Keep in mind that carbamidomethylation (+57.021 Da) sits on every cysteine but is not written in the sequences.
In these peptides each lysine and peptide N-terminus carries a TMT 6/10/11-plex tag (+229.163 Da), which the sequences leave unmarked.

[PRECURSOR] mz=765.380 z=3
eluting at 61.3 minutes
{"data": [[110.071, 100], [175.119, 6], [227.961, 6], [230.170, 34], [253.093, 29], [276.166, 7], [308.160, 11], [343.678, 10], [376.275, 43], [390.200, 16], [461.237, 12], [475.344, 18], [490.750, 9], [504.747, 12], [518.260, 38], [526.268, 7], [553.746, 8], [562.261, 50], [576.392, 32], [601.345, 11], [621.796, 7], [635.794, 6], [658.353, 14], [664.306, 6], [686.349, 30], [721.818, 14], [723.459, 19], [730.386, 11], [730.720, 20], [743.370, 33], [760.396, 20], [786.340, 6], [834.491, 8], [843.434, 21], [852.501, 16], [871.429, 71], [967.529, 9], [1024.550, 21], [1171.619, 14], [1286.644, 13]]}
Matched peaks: {"376.275": "y1", "475.344": "y2", "576.392": "y3", "723.459": "y4", "852.501": "y5", "967.529": "y6", "1024.550": "y7", "1171.619": "y8", "1286.644": "y9", "390.200": "b1", "461.237": "b2", "518.260": "b3", "686.349": "b5", "743.370": "b6", "871.429": "b7", "504.747": "b8^2", "562.261": "b9^2", "635.794": "b10^2", "664.306": "b11^2", "721.818": "b12^2", "786.340": "b13^2", "834.491": "y5-H2O", "553.746": "b9-NH3^2", "658.353": "a5", "843.434": "a7", "253.093": "int. HD", "110.071": "H immonium", "230.170": "tag ion"}
Likeliest peptide: CAGPAGQHDFGDEFTVK, almost certain
Modifications: only the fixed ones
Monoisotopic mass: 2293.1203 Da
Cleavages seen: 15 of 16
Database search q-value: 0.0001
Order not shown by the fragments: P4-A5

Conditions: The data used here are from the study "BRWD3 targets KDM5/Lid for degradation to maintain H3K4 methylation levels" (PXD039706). The sample comes from Drosophila melanogaster. Sample conditions: material: embryos; time: 18-24 h after egg laying; extract: anti-HA immunoprecipitation; mixed conditions: BRWD3-HA IP and Oregon-R control IP, 3 replicates each. Protein digestion was performed with trypsin. Recorded with HCD fragmentation (instrument: Orbitrap Fusion).